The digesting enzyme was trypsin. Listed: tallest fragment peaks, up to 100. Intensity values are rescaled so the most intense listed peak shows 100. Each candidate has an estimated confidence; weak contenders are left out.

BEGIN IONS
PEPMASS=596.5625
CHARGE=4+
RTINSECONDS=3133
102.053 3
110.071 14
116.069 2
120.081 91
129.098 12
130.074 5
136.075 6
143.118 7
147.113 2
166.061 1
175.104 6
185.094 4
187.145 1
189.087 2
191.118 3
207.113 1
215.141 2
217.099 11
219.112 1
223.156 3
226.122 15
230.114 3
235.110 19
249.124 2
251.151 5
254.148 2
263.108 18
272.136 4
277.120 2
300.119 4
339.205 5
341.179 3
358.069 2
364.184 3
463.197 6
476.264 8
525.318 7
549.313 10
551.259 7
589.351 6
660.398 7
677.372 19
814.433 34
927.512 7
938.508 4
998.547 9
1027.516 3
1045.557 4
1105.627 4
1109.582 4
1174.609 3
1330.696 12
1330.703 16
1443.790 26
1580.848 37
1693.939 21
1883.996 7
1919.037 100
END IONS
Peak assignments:
  549.313 y4+
  677.372 y5+ +Q
  814.433 y6+ +H
  927.512 y7+ +L
  998.547 y8+ +A
  1330.703 y11+ +GFQ
  1443.790 y12+ +L
  1580.848 y13+ +H
  1693.939 y14+ +L
  1919.037 y16+ +PQ
  1109.582 y9-NH3+
  235.110 a2+
  223.156 internal LH-CO
  251.151 internal LH
  339.205 internal PQL
  476.264 internal PQLH
  110.071 imm H
  120.081 imm F
Proposed peptides:
- FDTTPQLHLGFQALHQFQVR [confident]
Modified residues: none
Molecular formula: C110H163N31O29
Calculated mass: 2382.2233 Da
Precursor mass error: -1.0 ppm
Explained intensity: 69%
Bond coverage: 10 of 19